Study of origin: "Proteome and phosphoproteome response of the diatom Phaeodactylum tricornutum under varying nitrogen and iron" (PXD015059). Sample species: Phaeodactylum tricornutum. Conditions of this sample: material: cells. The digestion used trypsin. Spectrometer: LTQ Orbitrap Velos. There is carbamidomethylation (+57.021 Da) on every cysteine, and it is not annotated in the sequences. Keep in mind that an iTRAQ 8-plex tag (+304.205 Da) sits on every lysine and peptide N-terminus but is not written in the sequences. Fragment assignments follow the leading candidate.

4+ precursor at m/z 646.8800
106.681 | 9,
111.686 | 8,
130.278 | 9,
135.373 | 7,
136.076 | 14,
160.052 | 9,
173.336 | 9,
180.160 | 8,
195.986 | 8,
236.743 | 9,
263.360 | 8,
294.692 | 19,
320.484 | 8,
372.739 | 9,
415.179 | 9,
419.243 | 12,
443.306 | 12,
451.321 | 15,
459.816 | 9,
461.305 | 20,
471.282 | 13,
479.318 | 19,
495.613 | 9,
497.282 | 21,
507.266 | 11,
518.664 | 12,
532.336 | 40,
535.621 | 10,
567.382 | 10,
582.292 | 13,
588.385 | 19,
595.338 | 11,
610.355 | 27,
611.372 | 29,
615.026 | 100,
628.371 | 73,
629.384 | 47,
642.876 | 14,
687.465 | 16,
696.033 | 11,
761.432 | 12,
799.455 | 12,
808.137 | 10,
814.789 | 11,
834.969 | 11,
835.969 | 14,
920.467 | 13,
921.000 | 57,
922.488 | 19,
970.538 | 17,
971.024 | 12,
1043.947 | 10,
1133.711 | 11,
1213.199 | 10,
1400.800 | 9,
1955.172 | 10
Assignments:
mz,ion
451.321,y(1) +K
588.385,y(2) +H
294.692,y(2)^2
567.382,y(4)^2 +KL
471.282,y(6)^3 +YD
799.455,y(8)^2 +AD
834.969,y(9)^2 +A
595.338,y(10)^3 +D
921.000,y(11)^2 +G
970.538,y(12)^2 +V
532.336,b(3) +GGI
136.076,Imm-Y
Leading candidate: GGILVGDAADYDKLHK
Match confidence: confident
Runners-up: n/a
Elemental formula: C95[13C]21H190N29[15N]3O33
Calculated monoisotopic mass: 2583.4789 Da
Mass error: +4.6 ppm
Matched intensity: 25%
Source protein: Pyridine nucleotide-disulfide oxidoreductase domain-containing protein 1 (PTTT1_LOCUS9729, A0A8J9TG59)
Observed mass: 2583.491 Da
Residues whose order the peaks leave open: G1-I3, A9-D10, Y11-D12, K13-L14